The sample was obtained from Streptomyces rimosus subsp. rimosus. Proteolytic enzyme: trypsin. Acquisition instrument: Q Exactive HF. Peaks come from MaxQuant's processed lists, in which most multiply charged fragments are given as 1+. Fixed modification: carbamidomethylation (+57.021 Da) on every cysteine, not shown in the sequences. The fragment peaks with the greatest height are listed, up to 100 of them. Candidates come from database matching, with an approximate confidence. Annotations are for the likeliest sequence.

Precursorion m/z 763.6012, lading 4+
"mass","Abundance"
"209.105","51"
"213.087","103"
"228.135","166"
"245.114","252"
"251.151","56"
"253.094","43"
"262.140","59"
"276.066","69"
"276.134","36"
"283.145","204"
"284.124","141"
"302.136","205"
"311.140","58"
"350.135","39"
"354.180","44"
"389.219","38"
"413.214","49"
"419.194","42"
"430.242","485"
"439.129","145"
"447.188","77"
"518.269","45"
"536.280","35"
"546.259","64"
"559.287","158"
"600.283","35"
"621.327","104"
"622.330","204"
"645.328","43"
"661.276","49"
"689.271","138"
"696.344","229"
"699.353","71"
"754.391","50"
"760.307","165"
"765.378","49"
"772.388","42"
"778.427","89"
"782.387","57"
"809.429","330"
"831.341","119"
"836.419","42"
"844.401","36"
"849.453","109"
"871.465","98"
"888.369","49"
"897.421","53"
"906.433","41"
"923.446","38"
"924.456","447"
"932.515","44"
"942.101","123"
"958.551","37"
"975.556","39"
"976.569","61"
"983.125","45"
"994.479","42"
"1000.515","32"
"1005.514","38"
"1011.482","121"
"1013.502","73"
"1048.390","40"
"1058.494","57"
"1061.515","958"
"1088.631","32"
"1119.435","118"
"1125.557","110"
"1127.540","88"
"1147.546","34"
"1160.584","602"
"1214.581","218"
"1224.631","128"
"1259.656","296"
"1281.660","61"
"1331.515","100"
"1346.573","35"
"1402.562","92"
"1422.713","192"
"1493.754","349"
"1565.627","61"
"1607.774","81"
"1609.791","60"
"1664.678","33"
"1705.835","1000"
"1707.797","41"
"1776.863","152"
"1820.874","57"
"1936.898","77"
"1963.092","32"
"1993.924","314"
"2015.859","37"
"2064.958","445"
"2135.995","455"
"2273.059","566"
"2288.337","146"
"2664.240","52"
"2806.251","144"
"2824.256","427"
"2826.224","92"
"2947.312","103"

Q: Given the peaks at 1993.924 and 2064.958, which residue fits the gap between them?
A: Taking the difference yields 71.034, in agreement with alanine (A), residue mass 71.037.

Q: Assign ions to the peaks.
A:
430.242,y4
559.287,y5 +E
696.344,y6 +H
809.429,y7 +L
924.456,y8 +D
1061.515,y9 +H
1160.584,y10 +V
1259.656,y11 +V
1422.713,y12 +Y
1493.754,y13 +A
1705.835,y15 +PD
1776.863,y16 +A
1936.898,y17 +C
1993.924,y18 +G
2064.958,y19 +A
2135.995,y20 +A
2273.059,y21 +H
2664.240,y24 +DYL
2824.256,y25 +C
942.101,y25^3
228.135,b2 +NI
1346.573,b12
2806.251,b25
413.214,y4-NH3
621.327,y11-H2O^2
888.369,b16-NH3^2
209.105,int. HA
213.087,int. PD
251.151,int. LH
253.094,int. HD
276.066,int. CD
284.124,int. APD
350.135,int. DAY
439.129,int. CDY
447.188,int. PDAY
546.259,int. PDAYV
645.328,int. PDAYVV

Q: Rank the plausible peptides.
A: NICDYLHAAGCAPDAYVVHDLHEPSAR
Reliability: high
Could also be: none found

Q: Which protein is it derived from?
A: Alanine dehydrogenase (SRIMR7_37745, A0ABY3ZEW4), residues 150 to 176.

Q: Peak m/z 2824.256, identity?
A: Assignment for m/z 2824.256: y25, i.e. the last 25 residues (CDYLHAAGCAPDAYVVHDLHEPSAR), charge 1+.

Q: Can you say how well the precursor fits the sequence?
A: The calculated m/z equals 763.6014; accordingly, the error equals -0.2 ppm.

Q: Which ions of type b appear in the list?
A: b2, b12 and b25.